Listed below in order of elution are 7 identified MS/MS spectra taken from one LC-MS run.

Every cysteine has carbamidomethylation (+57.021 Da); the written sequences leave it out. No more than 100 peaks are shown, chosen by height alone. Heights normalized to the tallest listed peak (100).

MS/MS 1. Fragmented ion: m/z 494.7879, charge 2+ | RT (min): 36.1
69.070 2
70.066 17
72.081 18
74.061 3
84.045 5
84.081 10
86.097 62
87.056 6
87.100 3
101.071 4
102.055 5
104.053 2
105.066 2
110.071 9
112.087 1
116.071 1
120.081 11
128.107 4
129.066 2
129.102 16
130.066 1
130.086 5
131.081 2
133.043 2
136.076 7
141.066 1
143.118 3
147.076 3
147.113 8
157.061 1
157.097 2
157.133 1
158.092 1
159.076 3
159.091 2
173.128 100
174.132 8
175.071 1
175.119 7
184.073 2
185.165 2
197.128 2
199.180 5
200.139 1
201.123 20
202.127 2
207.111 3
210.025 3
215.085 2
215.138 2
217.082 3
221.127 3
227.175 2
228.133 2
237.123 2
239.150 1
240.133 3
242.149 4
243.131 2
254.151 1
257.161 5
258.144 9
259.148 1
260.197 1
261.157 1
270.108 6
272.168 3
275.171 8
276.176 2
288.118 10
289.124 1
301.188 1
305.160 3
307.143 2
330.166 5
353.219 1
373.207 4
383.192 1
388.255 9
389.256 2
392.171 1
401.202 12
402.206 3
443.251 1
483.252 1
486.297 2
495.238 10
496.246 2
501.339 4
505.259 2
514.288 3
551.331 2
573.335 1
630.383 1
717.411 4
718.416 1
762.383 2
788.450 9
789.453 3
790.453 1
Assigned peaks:
84.05	imm(E-H2O)
84.08	imm(K-NH3)
86.10	imm(L/I)
87.10	imm(L/I)+i
101.07	imm(Q)
102.06	imm(E)
129.10	y(1)-H2O
130.09	y(1)-NH3
131.08	int(AS-CO)
141.07	int(AS-H2O)
147.11	y(1)
159.08	int(AS)
173.13	a(2)
174.13	a(2)+i
199.18	int(II-CO)
201.12	b(2)
202.13	b(2)+i
217.08	int(SE)
227.18	int(II)
242.15	int(IQ)
254.15	b(3)-H2O
257.16	y(2)-H2O
258.14	y(2)-NH3
259.15	y(2)-NH3+i
270.11	int(ASE-H2O)
275.17	y(2)
276.18	y(2)+i
288.12	int(ASE)
289.12	int(ASE)+i
330.17	int(SEI)
388.26	y(3)
389.26	y(3)+i
401.20	int(IASE)
402.21	int(IASE)+i
443.25	int(SEII)
501.34	y(4)
630.38	y(5)
717.41	y(6)
718.42	y(6)+i
788.45	y(7)
789.45	y(7)+i
790.45	y(7)+2i
Peptide call: SIASEIIQK
Assignment confidence: 0.99
Alternative assignments: nothing close
Modifications: none

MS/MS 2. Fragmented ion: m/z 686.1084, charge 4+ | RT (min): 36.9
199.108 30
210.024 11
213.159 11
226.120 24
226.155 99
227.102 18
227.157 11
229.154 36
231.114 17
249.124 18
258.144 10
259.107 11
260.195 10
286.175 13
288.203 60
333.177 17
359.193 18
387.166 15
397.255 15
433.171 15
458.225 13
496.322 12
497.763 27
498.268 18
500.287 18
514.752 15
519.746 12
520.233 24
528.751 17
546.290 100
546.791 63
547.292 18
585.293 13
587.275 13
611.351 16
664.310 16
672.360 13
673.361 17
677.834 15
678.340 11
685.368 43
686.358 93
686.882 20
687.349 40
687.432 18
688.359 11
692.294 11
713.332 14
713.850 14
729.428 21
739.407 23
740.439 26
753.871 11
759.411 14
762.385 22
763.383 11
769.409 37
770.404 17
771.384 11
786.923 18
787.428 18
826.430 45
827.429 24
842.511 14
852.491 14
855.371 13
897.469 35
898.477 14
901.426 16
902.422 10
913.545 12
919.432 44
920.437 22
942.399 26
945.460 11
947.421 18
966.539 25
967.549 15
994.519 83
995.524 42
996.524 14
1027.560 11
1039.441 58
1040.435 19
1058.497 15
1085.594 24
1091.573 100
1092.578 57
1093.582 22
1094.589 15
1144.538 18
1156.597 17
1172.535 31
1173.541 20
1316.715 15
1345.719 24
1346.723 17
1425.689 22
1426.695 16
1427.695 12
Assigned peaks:
226.12	int(GAP)
258.14	y(2)-H2O
333.18	y(3)
497.76	y(10)^2
498.27	y(10)^2+i
519.75	b(9)-H2O^2
520.23	b(9)-NH3^2
528.75	b(9)^2
546.29	y(11)^2
546.79	y(11)^2+i
547.29	y(11)^2+2i
585.29	b(10)^2
664.31	b(5)
672.36	y(6)
677.83	b(13)^2
678.34	b(13)^2+i
769.41	y(7)
786.92	y(17)^2
787.43	y(17)^2+i
826.43	y(8)
827.43	y(8)+i
897.47	y(9)
898.48	y(9)+i
901.43	b(8)-H2O
902.42	b(8)-H2O+i
919.43	b(8)
920.44	b(8)+i
994.52	y(10)
995.52	y(10)+i
996.52	y(10)+2i
1091.57	y(11)
1092.58	y(11)+i
1093.58	y(11)+2i
1094.59	y(11)+3i
1316.72	y(13)
1425.69	b(14)
1426.70	b(14)+i
1427.70	b(14)+2i
Peptide call: KVECFPASHLGAGAPKPPAGPPLEGEK
Assignment confidence: 0.99
Alternative assignments: nothing close
Modifications: only the fixed ones

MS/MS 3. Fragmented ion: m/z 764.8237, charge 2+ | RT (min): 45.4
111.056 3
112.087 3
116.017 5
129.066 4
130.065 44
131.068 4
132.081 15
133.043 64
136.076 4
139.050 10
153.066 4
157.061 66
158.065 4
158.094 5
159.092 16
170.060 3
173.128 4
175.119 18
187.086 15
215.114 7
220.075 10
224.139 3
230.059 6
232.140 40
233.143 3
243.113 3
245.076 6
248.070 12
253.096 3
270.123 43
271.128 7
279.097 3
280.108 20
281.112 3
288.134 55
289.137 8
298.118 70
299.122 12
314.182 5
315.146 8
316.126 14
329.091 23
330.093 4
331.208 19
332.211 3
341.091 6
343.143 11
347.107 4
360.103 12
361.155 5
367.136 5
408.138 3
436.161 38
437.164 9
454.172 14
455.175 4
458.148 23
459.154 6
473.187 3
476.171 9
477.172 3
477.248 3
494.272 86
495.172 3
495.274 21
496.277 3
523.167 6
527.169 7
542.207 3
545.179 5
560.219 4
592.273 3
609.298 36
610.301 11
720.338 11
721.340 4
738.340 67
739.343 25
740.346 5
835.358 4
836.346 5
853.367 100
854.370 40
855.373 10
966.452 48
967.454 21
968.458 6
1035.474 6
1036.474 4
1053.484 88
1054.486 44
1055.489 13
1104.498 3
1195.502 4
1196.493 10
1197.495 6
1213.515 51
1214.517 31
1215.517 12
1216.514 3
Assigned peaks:
112.09	imm(R-NH3)
133.04	imm(C(cam))
136.08	imm(Y)
158.09	y(1)-NH3
159.09	imm(W)
175.12	y(1)
215.11	y(2)-NH3
220.08	int(CS-CO)
230.06	int(CS-H2O)
232.14	y(2)
233.14	y(2)+i
245.08	int(DE)
248.07	int(CS)
279.10	int(DY)
288.13	a(2)
289.14	a(2)+i
298.12	b(2)-H2O
299.12	b(2)-H2O+i
314.18	y(3)-NH3
316.13	b(2)
331.21	y(3)
332.21	y(3)+i
343.14	int(CSL-H2O)
360.10	int(DED)
361.16	int(CSL)
408.14	int(EDY)
458.15	b(3)-H2O
459.15	b(3)-H2O+i
473.19	int(LDED)
477.25	y(4)-NH3
494.27	y(4)
495.27	y(4)+i
496.28	y(4)+2i
523.17	int(DEDY)
545.18	b(4)-H2O
592.27	y(5)-NH3
609.30	y(5)
610.30	y(5)+i
738.34	y(6)
739.34	y(6)+i
740.35	y(6)+2i
835.36	y(7)-H2O
836.35	y(7)-NH3
853.37	y(7)
854.37	y(7)+i
855.37	y(7)+2i
966.45	y(8)
967.45	y(8)+i
968.46	y(8)+2i
1035.47	y(9)-H2O
1036.47	y(9)-H2O+i
1053.48	y(9)
1054.49	y(9)+i
1055.49	y(9)+2i
1195.50	y(10)-H2O
1196.49	y(10)-NH3
1197.50	y(10)-NH3+i
1213.52	y(10)
1214.52	y(10)+i
1215.52	y(10)+2i
1216.51	y(10)+3i
Peptide call: EWCSLDEDYVGR
Assignment confidence: 0.99
Alternative assignments: nothing close
Modifications: only the fixed ones

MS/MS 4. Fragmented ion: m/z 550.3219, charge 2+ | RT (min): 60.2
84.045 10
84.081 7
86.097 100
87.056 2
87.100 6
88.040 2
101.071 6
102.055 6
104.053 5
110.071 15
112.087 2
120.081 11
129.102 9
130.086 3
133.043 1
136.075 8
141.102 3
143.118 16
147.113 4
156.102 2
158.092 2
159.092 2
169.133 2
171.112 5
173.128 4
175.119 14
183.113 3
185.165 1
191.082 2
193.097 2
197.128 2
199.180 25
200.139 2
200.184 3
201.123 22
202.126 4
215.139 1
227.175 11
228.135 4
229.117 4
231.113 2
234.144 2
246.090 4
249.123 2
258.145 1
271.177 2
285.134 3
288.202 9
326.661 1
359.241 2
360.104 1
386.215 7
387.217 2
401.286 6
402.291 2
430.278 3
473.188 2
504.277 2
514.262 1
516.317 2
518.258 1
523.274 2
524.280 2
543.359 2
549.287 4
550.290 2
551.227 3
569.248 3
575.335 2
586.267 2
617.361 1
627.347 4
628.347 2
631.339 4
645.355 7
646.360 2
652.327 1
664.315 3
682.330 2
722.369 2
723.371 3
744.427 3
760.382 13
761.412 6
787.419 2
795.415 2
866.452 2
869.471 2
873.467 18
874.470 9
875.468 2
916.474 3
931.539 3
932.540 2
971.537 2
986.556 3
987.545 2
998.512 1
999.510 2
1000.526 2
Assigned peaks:
84.05	imm(E-H2O)
86.10	imm(L/I)
87.10	imm(L/I)+i
88.04	imm(D)
102.06	imm(E)
112.09	imm(R-NH3)
158.09	y(1)-NH3
175.12	y(1)
199.18	a(2)
200.18	a(2)+i
201.12	int(LD-CO)
202.13	int(LD-CO)+i
227.18	b(2)
229.12	int(LD)
271.18	y(2)-NH3
288.20	y(2)
360.10	int(DED)
401.29	y(3)
402.29	y(3)+i
473.19	int(LDED)
516.32	y(4)
627.35	y(5)-H2O
628.35	y(5)-H2O+i
645.36	y(5)
646.36	y(5)+i
760.38	y(6)
873.47	y(7)
874.47	y(7)+i
875.47	y(7)+2i
986.56	y(8)
Peptide call: LLLDEDLIR
Assignment confidence: 0.99
Alternative assignments: nothing close
Modifications: none

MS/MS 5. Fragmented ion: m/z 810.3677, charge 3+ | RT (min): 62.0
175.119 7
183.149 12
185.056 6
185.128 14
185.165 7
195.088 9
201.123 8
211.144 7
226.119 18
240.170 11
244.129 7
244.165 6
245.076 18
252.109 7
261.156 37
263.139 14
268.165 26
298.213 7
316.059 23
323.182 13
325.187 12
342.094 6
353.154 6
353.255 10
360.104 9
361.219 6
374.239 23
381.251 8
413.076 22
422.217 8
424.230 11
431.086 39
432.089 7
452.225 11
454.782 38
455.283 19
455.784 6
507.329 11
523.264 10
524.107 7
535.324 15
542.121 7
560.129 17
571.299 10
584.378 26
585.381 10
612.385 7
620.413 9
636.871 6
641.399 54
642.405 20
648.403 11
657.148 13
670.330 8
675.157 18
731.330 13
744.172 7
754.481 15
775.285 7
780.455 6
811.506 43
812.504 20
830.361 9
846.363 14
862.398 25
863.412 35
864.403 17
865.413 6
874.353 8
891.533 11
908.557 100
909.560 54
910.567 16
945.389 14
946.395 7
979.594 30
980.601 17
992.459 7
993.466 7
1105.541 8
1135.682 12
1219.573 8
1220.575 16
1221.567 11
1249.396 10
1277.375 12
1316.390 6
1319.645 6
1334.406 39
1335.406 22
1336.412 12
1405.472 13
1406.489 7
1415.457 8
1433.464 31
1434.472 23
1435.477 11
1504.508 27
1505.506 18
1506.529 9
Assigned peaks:
226.12	int(APG)
244.13	y(2)-NH3
244.17	y(4)^2
252.11	int(GHG)
261.16	y(2)
268.17	int(VAP)
325.19	int(GVAP)
342.09	int(DDE-H2O)
353.15	int(TGHG)
360.10	int(DDE)
374.24	y(3)
381.25	int(IGPI)
454.78	y(9)^2
455.28	y(9)^2+i
455.78	y(9)^2+2i
535.32	int(PGIGPI)
584.38	y(5)
585.38	y(5)+i
636.87	y(13)^2
641.40	y(6)
642.41	y(6)+i
754.48	y(7)
891.53	y(9)-NH3
908.56	y(9)
909.56	y(9)+i
910.57	y(9)+2i
979.59	y(10)
980.60	y(10)+i
1135.68	y(12)
Peptide call: CGDDEDCFTGHGVAPGIGPIINK
Assignment confidence: 0.90
Alternative assignments: nothing close
Modifications: only the fixed ones

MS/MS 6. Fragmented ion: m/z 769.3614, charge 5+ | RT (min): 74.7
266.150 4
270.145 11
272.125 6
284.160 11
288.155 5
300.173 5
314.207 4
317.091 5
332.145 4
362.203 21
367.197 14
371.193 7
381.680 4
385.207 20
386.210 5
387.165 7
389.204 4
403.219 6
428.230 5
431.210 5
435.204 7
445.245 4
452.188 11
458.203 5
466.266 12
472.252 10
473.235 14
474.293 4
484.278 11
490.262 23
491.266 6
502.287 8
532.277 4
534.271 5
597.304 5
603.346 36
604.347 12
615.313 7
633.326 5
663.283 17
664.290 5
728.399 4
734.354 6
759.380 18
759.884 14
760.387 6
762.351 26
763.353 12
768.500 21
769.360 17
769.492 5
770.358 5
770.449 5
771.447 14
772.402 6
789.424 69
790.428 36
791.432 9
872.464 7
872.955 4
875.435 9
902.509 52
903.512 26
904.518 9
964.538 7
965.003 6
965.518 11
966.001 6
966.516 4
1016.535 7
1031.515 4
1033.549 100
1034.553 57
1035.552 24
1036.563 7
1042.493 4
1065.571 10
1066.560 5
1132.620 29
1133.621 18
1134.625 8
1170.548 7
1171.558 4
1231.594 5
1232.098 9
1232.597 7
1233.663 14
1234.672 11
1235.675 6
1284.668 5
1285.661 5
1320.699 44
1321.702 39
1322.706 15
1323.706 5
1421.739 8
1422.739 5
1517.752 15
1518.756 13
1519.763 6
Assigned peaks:
332.15	b(6)^2
381.68	b(7)^2
435.20	y(3)
452.19	b(4)
534.27	y(4)
663.28	b(6)
664.29	b(6)+i
734.35	a(7)
759.38	y(12)^2
759.88	y(12)^2+i
760.39	y(12)^2+2i
762.35	b(7)
763.35	b(7)+i
769.36	prec^5
872.46	y(14)^2
875.44	b(8)
965.00	y(16)^2
1170.55	y(9)
1171.56	y(9)+i
1231.59	y(21)^2
1232.10	y(21)^2+i
1232.60	y(21)^2+2i
1517.75	y(12)
1518.76	y(12)+i
1519.76	y(12)+2i
Peptide call: AHENPNVISCCVGDETMGQLLPHLHEQLEVCQK
Assignment confidence: 0.90
Alternative assignments: nothing close
Modifications: only the fixed ones
Likely interfering peptide: LTSTVMLWLQTNK, charge 2, m/z 767.92; its peaks: y(3) 362.20, b(4) 403.22, y(4) 490.26, b(5) 502.29, y(5) 603.35, b(6) 633.33, y(6) 789.42, y(7) 902.51, y(8) 1033.55, y(9) 1132.62, y(10) 1233.66, y(11) 1320.70, y(12) 1421.74

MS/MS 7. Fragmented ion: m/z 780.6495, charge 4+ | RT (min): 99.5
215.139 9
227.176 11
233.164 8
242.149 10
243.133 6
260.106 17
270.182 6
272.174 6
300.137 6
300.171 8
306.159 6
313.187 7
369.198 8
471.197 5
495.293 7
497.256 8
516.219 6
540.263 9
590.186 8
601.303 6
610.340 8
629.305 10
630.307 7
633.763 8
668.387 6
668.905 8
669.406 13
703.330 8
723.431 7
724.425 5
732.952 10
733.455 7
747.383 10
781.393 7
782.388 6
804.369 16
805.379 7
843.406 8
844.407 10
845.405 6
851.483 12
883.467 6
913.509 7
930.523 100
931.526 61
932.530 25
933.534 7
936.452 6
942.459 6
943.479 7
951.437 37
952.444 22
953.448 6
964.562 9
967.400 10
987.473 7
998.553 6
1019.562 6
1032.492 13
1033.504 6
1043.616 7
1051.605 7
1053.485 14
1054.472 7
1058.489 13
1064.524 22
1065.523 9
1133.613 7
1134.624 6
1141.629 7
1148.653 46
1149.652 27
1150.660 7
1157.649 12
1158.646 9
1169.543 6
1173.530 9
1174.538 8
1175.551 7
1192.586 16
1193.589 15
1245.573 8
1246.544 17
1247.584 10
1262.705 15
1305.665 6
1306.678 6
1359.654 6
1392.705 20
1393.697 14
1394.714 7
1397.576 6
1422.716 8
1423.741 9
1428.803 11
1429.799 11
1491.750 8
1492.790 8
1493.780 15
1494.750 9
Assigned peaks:
369.20	y(3)
495.29	b(5)-H2O
497.26	y(4)
610.34	y(5)
723.43	y(6)
747.38	y(13)^2
851.48	y(7)
964.56	y(8)
987.47	b(10)
1051.61	y(9)
1148.65	y(10)
1149.65	y(10)+i
1150.66	y(10)+2i
1173.53	b(12)
1174.54	b(12)+i
1175.55	b(12)+2i
1262.71	y(11)
1422.72	y(12)
1493.78	y(13)
1494.75	y(29)-H2O^2
Peptide call: LVNSVAGCADDALAGLVACNPSLQLLQGHR
Assignment confidence: 0.90
Alternative assignments: nothing close
Modifications: only the fixed ones

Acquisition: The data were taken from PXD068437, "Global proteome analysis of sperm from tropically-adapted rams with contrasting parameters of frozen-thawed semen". The analysed material came from Ovis aries. Experimental condition: strain: hair sheep. The digestion used trypsin. Instrument for these spectra: Q Exactive Plus.